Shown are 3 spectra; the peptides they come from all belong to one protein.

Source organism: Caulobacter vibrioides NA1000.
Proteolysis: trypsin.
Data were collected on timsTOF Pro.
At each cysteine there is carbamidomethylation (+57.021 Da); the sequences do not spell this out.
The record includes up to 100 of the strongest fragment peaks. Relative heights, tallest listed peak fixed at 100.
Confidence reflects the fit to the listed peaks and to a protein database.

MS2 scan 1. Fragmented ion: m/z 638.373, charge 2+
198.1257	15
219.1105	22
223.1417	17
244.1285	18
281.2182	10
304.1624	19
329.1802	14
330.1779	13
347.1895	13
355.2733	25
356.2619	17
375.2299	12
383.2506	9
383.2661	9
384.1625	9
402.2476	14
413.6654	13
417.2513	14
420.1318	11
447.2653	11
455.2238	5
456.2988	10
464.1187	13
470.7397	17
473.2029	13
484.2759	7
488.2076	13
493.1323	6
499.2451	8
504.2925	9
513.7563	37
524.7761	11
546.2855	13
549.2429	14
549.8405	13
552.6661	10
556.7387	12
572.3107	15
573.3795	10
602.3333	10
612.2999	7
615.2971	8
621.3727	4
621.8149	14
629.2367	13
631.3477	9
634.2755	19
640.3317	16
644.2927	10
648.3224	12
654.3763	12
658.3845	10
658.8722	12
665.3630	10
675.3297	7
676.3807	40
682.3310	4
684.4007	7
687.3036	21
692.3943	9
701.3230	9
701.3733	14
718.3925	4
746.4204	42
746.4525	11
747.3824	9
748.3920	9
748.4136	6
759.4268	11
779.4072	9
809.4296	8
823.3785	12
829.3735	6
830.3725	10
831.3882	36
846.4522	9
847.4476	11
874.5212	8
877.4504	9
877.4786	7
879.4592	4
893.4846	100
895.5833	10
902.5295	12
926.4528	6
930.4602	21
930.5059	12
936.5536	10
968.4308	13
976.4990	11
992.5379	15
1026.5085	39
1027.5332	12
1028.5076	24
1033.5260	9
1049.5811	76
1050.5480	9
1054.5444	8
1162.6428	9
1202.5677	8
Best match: ILGVFATQATVR
Reliability: firm, 99%
Competing matches: none close
Assignments: 375.23 (y3) | 746.42 (y7) | 893.48 (y8) | 992.54 (y9) | 1049.58 (y10) | 1162.64 (y11) | 383.27 (b4) | 684.40 (b7-H2O) | 355.27 (a4)

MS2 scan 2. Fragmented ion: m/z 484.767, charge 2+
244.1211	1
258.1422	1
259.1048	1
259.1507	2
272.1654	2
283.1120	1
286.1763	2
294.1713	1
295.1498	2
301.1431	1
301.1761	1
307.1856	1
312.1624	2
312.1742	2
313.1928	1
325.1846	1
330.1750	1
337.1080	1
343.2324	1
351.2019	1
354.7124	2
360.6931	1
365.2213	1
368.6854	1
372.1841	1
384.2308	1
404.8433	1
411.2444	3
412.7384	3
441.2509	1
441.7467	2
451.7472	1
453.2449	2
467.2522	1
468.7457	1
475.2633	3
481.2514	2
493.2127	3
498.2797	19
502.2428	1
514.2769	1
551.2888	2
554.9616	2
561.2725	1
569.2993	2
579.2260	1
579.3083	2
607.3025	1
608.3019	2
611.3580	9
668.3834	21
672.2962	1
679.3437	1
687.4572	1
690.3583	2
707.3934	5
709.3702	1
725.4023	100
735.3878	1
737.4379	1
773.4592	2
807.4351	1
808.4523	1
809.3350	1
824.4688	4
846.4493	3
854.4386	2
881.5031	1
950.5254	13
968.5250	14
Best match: SGVGGLSVHR
Reliability: firm, 99%
Competing matches: none close
Assignments: 312.17 (y2) | 411.24 (y3) | 498.28 (y4) | 611.36 (y5) | 668.38 (y6) | 725.40 (y7) | 824.47 (y8) | 412.74 (y8++) | 881.50 (y9) | 441.25 (y9++) | 295.15 (y2-NH3) | 481.25 (y4-NH3) | 707.39 (y7-H2O) | 807.44 (y8-NH3) | 453.24 (b6-H2O) | 968.53 (prec) | 258.14 (internal GLS)

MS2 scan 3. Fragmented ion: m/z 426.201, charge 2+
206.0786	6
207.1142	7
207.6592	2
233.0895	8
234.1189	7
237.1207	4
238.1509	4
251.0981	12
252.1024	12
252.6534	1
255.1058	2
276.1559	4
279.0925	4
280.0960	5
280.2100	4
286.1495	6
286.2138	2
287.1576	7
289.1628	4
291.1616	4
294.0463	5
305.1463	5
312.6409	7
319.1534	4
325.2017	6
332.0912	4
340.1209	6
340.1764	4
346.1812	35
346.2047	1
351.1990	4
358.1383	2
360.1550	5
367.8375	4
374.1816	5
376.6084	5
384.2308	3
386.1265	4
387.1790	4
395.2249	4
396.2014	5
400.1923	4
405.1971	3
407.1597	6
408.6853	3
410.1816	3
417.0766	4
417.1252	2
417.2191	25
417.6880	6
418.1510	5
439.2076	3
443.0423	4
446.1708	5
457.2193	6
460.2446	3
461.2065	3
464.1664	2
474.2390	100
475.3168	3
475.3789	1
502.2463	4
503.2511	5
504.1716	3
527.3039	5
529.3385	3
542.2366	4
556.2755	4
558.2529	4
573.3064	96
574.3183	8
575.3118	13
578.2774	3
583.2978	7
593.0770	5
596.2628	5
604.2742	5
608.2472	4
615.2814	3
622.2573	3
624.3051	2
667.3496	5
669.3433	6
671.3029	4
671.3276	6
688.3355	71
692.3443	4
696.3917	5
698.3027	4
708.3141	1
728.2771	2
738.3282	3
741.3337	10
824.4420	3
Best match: YDVGAGGGR
Reliability: firm, 99%
Competing matches: none close
Assignments: 289.16 (y3) | 346.18 (y4) | 417.22 (y5) | 474.24 (y6) | 573.31 (y7) | 287.16 (y7++) | 688.34 (y8) | 279.09 (b2) | 400.19 (y5-NH3) | 457.22 (y6-NH3) | 556.28 (y7-NH3) | 671.30 (y8-NH3) | 360.16 (b3-H2O) | 251.10 (a2) | 417.69 (prec-NH3++)

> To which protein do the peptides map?
Glutamate racemase (murI, A0A0H3CCL4).

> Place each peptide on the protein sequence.
SGVGGLSVHR (7-16), ILGVFATQATVR (130-141), YDVGAGGGR (246-254).

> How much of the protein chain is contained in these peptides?
31 of its 282 residues (11%).